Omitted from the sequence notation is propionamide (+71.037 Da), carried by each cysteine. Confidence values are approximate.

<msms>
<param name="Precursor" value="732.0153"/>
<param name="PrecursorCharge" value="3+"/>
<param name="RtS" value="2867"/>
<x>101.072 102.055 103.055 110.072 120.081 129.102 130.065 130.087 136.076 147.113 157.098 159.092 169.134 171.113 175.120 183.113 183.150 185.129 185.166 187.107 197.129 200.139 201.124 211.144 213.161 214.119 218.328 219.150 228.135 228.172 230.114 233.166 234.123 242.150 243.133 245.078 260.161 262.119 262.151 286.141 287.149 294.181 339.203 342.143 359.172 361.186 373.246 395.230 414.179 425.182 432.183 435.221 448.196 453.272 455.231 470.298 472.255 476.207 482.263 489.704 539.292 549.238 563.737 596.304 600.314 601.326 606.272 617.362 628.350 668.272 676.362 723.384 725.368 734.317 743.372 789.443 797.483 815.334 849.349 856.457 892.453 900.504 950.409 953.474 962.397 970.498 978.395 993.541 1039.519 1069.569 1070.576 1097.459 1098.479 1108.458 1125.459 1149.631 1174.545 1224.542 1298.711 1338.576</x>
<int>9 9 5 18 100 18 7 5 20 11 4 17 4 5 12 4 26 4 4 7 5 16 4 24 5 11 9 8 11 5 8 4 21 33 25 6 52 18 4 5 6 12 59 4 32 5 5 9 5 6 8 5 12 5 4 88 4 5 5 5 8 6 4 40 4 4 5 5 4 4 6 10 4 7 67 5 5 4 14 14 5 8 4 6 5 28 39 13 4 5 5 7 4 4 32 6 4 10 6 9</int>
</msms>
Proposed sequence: YFHGTQDEFVNIFGGSTFK (prob. 0.99)
Monoisotopic mass: 2193.0167 Da
Precursor mass error: +3.3 ppm
Backbone bonds with an ion: 15 of 18
Residues the ladder does not order: Y1-H3, G4-T5
Assigned peaks:
101.072 → imm Q
102.055 → imm E
110.072 → imm H
120.081 → imm F
129.102 → y1-H2O
130.087 → y1-NH3
136.076 → imm Y
147.113 → y1
262.119 → int FGG
294.181 → y2
361.186 → int FVN
395.230 → y3
425.182 → b7++
448.196 → b3
482.263 → y4
489.704 → b8++
539.292 → y5
596.304 → y6
600.314 → y11-NH3++
606.272 → b5
725.368 → y7-H2O
734.317 → b6
743.372 → y7
849.349 → b7
856.457 → y8
953.474 → y9-NH3
970.498 → y9
978.395 → b8
1069.569 → y10
1070.576 → y10 isotope
1125.459 → b9
1224.542 → b10
1338.576 → b11

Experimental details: The digestion used trypsin. Data acquired on Q Exactive.